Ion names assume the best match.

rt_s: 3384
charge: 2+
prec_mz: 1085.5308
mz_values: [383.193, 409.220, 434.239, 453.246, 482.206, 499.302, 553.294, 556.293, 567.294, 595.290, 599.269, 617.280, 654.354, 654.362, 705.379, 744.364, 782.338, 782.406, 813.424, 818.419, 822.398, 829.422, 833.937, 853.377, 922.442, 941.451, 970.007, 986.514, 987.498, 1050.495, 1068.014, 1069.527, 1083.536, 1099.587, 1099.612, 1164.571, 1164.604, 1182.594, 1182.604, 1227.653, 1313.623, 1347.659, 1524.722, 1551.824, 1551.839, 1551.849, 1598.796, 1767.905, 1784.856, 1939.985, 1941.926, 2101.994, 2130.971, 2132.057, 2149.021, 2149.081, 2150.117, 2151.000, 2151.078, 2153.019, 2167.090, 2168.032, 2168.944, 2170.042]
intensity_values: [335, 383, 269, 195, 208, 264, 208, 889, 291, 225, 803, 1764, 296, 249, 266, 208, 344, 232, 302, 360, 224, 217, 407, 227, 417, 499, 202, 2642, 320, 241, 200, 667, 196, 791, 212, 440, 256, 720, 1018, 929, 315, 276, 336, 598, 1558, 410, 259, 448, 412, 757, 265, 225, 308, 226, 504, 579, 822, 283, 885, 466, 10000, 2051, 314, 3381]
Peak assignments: 409.220 y(3), 556.293 y(4), 818.419 y(6), 986.514 y(8), 1099.587 y(9), 1227.653 y(10), 617.280 b(6), 383.193 b(4)-H2O, 599.269 b(6)-H2O
Possible sequences:
1. EVTATDPN(deam)IQLPAYVFAYR at M+1 (60%)
2. EVTATDPNIQ(deam)LPAYVFAYR at M+1 (5%)
3. anything else (35%)
Observed mass: 2169.047 Da (M+1 peak)

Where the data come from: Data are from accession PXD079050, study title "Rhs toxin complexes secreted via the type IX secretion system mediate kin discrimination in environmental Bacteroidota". The sample under study is from Chryseobacterium nematophagum. Recorded for this sample: material: culture supernatant (secreted proteins); time: overnight culture; extract: TCA precipitation. Peptides were generated by digestion with trypsin. Spectra were acquired on timsTOF HT.